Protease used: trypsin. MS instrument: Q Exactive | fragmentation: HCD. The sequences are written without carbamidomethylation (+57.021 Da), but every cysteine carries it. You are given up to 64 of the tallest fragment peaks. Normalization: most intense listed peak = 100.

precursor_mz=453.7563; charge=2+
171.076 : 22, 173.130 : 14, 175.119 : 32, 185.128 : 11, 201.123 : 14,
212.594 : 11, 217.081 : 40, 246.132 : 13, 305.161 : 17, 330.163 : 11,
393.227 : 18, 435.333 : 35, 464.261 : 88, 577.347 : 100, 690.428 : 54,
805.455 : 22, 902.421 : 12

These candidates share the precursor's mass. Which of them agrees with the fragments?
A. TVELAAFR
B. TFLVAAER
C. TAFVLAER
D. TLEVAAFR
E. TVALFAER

It's A: TVELAAFR. Matched b and y fragment ions: 7 for A, 2 for B, 2 for C, 4 for D and 3 for E.

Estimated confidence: 99%
Interpreted peaks: 175.119: y1; 393.227: y3; 464.261: y4; 577.347: y5; 805.455: y7; 201.123: b2; 330.163: b3; 305.161: y2-NH3; 173.130: a2; 185.128: internal-LA